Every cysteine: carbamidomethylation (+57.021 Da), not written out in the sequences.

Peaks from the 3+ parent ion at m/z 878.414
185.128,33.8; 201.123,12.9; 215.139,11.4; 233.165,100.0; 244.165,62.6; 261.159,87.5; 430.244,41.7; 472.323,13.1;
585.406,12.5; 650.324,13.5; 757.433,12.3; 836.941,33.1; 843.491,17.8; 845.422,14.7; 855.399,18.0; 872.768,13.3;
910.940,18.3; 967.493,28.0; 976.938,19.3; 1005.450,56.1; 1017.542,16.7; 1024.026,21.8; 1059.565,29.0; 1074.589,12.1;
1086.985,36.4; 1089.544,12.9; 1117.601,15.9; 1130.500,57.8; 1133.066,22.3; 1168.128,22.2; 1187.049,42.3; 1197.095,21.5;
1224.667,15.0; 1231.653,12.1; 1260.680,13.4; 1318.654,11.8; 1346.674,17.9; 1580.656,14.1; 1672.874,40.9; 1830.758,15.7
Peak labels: 201.12: int. LS, 233.17: a2, 244.17: y2, 261.16: b2, 430.24: y3, 855.40: y13^2, 976.94: y16^2, 1005.45: y17^2, 1086.99: y18^2, 1130.50: y19^2, 1187.05: y20^2, 1318.65: y10
Ranked matches:
#1 FLLSYGGADFEDNRINFEDWPK [highly likely]
Molecular formula: C122H169N29O37
Explained intensity: 51%
Backbone bonds with an ion: 9 of 21
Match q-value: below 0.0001
From protein: glutathione transferase (100116992, K7J2N2)
Position in protein: 20-41
Neutral mass: 2632.220 Da

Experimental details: Biological source: Nasonia vitripennis. Protease: trypsin. The experiment used Q Exactive HF as its mass spectrometer.